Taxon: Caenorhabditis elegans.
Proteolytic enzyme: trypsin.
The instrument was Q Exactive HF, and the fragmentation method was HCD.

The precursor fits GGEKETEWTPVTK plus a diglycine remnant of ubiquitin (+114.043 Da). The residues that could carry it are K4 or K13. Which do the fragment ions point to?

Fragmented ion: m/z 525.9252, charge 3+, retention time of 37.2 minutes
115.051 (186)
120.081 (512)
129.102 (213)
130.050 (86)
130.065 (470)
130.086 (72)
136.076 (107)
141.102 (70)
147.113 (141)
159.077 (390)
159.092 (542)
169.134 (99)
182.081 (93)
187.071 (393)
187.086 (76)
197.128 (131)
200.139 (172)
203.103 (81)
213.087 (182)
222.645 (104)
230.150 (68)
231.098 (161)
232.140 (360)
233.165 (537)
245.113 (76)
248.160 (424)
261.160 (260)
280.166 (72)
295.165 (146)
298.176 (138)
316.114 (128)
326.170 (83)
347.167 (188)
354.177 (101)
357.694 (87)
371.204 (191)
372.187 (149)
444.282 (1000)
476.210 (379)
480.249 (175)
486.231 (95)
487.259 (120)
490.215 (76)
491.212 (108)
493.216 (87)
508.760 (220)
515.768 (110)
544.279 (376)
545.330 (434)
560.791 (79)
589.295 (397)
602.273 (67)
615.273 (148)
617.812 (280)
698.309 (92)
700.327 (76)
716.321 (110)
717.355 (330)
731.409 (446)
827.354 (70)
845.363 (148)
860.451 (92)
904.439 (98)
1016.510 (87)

Ion(s) y4 at 444.282, y5 at 545.330 and y6 at 731.409: match for K4, no match for K13. The site is K4: GGEK(+114.04)ETEWTPVTK.

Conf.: 99%
Fragment ions:
115.05 → b2
129.10 → y1-18
130.09 → y1-17
147.11 → y1
159.09 → Imm-W
222.65 → y4^2
230.15 → y2-18
248.16 → y2
280.17 → int TPV-18
298.18 → int TPV
357.69 → y6-17^2
444.28 → y4
486.23 → b4
545.33 → y5
615.27 → b5
698.31 → b6-18
716.32 → b6
731.41 → y6
827.35 → b7-18
845.36 → b7
860.45 → y7